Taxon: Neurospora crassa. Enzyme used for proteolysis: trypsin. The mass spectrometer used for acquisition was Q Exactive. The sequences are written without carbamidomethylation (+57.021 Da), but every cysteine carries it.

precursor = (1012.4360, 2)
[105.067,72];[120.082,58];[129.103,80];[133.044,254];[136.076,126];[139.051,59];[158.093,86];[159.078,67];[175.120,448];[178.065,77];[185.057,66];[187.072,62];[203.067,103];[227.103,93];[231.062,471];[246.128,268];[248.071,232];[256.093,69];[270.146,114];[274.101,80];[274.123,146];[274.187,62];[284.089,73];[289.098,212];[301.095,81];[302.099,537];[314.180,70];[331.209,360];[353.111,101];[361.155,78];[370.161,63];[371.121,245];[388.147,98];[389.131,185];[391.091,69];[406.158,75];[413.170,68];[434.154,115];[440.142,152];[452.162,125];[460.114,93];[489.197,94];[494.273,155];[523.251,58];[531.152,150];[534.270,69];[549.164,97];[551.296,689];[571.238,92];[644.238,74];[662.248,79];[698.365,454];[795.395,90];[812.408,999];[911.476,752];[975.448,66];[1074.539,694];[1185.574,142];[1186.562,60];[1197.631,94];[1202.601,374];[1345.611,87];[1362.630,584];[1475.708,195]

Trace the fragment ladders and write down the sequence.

The precursor ion at m/z 1012.4360 carries charge 2+, so its neutral mass is 2022.857 Da.

y ions: C-terminus first, starting mass water plus a proton (19.018):
y1 175.120: +156.102 = R
y2 274.187: +99.067 = V
y3 331.209: +57.022 = G
y4 494.273: +163.064 = Y
y5 551.296: +57.023 = G
y6 698.365: +147.069 = F
y7 812.408: +114.043 = N
y8 911.476: +99.068 = V
y9 1074.539: +163.063 = Y
y10 1202.601: +128.062 = Q
y11 1362.630: +160.029 = C(+57.02)
y12 1475.708: +113.078 = L/I
How far from the last y ion to MH+? 548.16 = a stretch of undetermined residues

b series | from N-terminus | start H+ (1.007):
b2 231.062: +230.055 = tentatively D + D
b3 302.099: +71.037 = A
b4 389.131: +87.032 = S
b5 549.164: +160.033 = C(+57.02)
b6 662.248: +113.084 = L/I

So far the sequence reads {230.055}ASCLCQYVNFGYGVR, with masses in place of the unread parts. I and L are not distinguished.

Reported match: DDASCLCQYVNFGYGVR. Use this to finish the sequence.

230.055 = DD (calculated 230.054)
Calculated mass 2022.856 Da; observed 2022.857 Da.

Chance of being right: 0.99
Peak labels:
812.408: y7
911.476: y8
1074.539: y9
551.296: y5
1362.630: y11
302.099: b3
231.062: b2
698.365: y6
175.120: y1
1202.601: y10
331.209: y3
246.128: internal CL-CO
133.044: imm C(cam)
371.121: b4-H2O
248.071: internal SC
289.098: internal CQ
1475.708: y12
389.131: b4
494.273: y4
531.152: b5-H2O
274.123: internal CL
1185.574: y10-NH3
136.076: imm Y
452.162: internal CQY
434.154: internal CLC
203.067: a2
549.164: b5
1345.611: y11-NH3
158.093: y1-NH3
274.101: a3
662.248: b6
361.155: internal SCL
644.238: b6-H2O
284.089: b3-H2O
314.180: y3-NH3
534.270: y5-NH3
159.078: internal AS
274.187: y2
187.072: internal DA
120.082: imm F